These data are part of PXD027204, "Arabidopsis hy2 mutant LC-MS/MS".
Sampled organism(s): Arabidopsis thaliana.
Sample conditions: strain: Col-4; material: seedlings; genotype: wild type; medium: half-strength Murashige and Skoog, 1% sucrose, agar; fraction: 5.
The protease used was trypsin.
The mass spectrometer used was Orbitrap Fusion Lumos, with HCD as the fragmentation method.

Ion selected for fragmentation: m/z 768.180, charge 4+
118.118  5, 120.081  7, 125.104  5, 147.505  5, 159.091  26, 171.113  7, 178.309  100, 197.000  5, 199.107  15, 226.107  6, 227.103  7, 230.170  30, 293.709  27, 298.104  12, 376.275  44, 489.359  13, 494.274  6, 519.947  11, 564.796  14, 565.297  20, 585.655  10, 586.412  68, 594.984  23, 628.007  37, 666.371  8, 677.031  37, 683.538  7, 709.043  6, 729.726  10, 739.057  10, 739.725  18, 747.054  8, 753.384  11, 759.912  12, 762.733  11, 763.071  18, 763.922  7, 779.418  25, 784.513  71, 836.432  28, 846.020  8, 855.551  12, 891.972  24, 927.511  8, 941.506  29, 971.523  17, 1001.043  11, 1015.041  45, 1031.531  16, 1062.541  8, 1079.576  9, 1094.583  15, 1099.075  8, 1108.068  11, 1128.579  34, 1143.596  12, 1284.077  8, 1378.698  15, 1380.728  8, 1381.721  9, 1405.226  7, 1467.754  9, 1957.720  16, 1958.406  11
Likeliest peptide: [TMT6plex]-REDSQK[TMT6plex]EPEPQVFWAPTPLK[TMT6plex] - 99%
Elemental formula: C132[13C]12H224N31[15N]3O39
Theoretical neutral mass: 3068.6904 Da
Bonds covered: 10 of 19
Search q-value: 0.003
What each peak is: y5 = 784.513, y3 = 586.412, b13++ = 1015.041, y1 = 376.275, b13+++ = 677.031, b12+++ = 628.007, intact tag = 230.170, b12++ = 941.506, y3++ = 293.709, immonium W = 159.091, b9++ = 779.418, b11++ = 891.972, b11+++ = 594.984, b15+++ iso1 = 763.071, internal-PT = 199.107, y2 = 489.359, y6 = 855.551, b15++ = 1143.596, b9+++ = 519.947, b15+++ = 762.733, b14+++ = 739.057, b7++ = 666.371, b14-H2O++ = 1099.075, internal-EP = 227.103, precursor-NH3++++ = 763.922, immonium F = 120.081, internal-PT-CO = 171.113